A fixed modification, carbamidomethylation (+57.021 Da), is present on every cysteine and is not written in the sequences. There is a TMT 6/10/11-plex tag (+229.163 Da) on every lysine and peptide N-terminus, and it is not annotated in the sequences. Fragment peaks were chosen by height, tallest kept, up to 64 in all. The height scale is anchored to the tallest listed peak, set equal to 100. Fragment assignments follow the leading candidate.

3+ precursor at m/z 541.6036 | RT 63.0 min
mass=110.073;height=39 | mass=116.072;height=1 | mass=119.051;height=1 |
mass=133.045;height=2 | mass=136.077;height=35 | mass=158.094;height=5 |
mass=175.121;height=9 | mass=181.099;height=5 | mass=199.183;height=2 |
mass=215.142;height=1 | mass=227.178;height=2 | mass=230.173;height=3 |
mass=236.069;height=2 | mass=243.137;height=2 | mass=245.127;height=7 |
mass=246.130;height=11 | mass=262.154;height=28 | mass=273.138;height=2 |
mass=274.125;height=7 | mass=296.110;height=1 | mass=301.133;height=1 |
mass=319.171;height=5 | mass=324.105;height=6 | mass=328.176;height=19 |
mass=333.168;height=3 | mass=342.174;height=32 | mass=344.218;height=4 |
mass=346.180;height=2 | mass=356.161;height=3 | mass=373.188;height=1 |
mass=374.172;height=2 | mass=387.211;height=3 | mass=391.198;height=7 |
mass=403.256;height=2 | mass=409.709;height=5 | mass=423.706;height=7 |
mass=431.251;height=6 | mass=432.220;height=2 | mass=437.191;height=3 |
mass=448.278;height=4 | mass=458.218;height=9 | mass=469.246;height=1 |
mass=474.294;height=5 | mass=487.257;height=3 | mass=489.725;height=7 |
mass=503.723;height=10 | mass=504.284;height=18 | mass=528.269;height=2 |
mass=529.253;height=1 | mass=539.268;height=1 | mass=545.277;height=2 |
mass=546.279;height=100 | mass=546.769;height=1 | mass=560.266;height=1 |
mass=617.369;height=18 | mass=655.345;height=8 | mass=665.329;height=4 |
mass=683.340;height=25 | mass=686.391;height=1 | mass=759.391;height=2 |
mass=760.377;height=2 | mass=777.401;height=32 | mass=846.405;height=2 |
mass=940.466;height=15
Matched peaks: y1 +R (175.121); y2 +S (262.154); y3 +E (391.198); y4 +L (504.284); y5 +I (617.369); y6 +C (777.401); y7 +Y (940.466); y8++ +H (539.268); b1 +N (344.218); b2 +S (431.251); b3 +D (546.279); b4 +H (683.340); b4++ (342.174); b5 +Y (846.405); b5++ (423.706); b6++ +C (503.723); b7++ +I (560.266); y1-NH3 (158.094); y2-NH3 (245.127); y3-H2O (373.188); y3-NH3 (374.172); y4-NH3 (487.257); y6-H2O (759.391); y6-NH3 (760.377); b3-H2O (528.269); b3-NH3 (529.253); b4-H2O (665.329); b4-H2O++ (333.168); a2 (403.256); a4 (655.345); internal-IL-CO (199.183); internal-LE-CO (215.142); internal-IL (227.178); internal-LE (243.137); internal-CI-CO (246.130); internal-HY-CO (273.138); internal-CI (274.125); internal-YC-CO (296.110); internal-HY (301.133); internal-YC (324.105); internal-CIL (387.211); internal-YCI (437.191); Imm-H (110.073); Imm-C(cam) (133.045); Imm-Y (136.077); tag ion (230.173)
Candidates, best first:
#1 NSDHYCILESR, 0.99
Modified residues: only the fixed ones
Molecular formula: C65[13C]4H108N19[15N]O23S
Calculated mass: 1621.7721 Da
Error: +10.4 ppm
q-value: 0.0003
From protein: CRISPR-associated protein TM1801 (Dhaf_2185, B8FSK8)
Species: Desulfitobacterium hafniense

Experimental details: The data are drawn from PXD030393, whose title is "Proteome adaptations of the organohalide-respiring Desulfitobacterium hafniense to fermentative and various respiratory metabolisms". This sample is of Desulfitobacterium hafniense DCB-2 origin. Experimental condition: strain: DCB-2; material: cells; extract: OFF-Gel peptide fraction; fraction: 05. Enzyme used for proteolysis: trypsin. Instrument used: Orbitrap Fusion Lumos. Fragmentation used: HCD.